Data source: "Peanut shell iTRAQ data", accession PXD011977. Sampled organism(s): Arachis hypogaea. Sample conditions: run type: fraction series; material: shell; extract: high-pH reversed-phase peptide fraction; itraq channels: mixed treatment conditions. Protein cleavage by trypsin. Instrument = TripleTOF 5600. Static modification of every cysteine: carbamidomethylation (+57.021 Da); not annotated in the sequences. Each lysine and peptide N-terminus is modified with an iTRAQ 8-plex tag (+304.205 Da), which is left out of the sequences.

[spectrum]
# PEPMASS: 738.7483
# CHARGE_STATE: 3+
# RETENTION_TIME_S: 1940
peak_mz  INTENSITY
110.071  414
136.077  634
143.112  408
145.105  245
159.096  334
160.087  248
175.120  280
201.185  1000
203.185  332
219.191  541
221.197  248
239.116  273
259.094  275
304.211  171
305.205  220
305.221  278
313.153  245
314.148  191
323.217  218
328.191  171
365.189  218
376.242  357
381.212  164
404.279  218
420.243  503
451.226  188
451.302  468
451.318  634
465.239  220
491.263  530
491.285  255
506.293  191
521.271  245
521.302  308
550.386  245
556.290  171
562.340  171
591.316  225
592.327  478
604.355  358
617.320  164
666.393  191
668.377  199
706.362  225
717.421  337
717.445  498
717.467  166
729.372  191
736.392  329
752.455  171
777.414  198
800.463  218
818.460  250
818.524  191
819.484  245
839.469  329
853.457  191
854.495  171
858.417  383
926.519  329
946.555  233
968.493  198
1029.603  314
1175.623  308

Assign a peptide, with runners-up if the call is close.
1. ADLLTQTAGLSSSDVK 0.98

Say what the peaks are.
420.243: y5++
451.318: y1
491.285: b2
550.386: y2
604.355: b3
717.445: b4
752.455: y4
839.469: y5
926.519: y6
946.555: b6
1029.603: b7-H2O

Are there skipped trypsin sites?
No site was missed.

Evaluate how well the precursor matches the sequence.
Theoretical m/z = 738.7528, thus error = -6.0 ppm.

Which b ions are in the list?
b2, b3, b4 and b6.